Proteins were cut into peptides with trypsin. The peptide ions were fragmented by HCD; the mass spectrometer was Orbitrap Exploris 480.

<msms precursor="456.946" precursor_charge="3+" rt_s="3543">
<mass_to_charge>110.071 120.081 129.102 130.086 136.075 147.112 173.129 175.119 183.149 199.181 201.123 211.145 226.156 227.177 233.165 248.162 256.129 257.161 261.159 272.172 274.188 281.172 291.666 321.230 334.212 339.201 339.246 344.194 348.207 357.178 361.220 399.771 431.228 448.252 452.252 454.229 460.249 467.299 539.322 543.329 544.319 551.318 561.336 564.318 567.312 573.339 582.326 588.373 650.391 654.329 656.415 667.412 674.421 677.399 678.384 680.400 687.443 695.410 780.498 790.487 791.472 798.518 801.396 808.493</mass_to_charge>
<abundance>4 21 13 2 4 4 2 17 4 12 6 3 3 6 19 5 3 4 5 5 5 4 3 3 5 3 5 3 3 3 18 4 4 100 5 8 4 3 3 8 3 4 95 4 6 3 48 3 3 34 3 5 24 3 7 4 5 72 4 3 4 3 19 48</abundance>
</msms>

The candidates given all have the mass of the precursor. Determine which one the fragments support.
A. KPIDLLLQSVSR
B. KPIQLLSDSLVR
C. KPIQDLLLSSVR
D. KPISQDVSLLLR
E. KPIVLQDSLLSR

Pick C, KPIQDLLLSSVR.

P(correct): 0.99
Assignments: 175.119: y1, 274.188: y2, 361.220: y3, 448.252: y4, 561.336: y5, 281.172: y5(2+), 674.421: y6, 226.156: b2, 467.299: b4, 582.326: b5, 291.666: b5(2+), 695.410: b6, 348.207: b6(2+), 808.493: b7, 257.161: y2-NH3, 344.194: y3-NH3, 431.228: y4-NH3, 543.329: y5-H2O, 656.415: y6-H2O, 321.230: b3-H2O, 564.318: b5-H2O, 677.399: b6-H2O, 678.384: b6-NH3, 339.201: b6-H2O(2+), 790.487: b7-H2O, 791.472: b7-NH3, 539.322: b10-H2O(2+), 667.412: a6, 780.498: a7, 173.129: internal LS-CO, 183.149: internal PI-CO, 199.181: internal LL-CO, 201.123: internal LS, 211.145: internal PI, 227.177: internal LL, 357.178: internal IQD, 454.229: internal PIQD, 567.312: internal PIQDL, 680.400: internal PIQDLL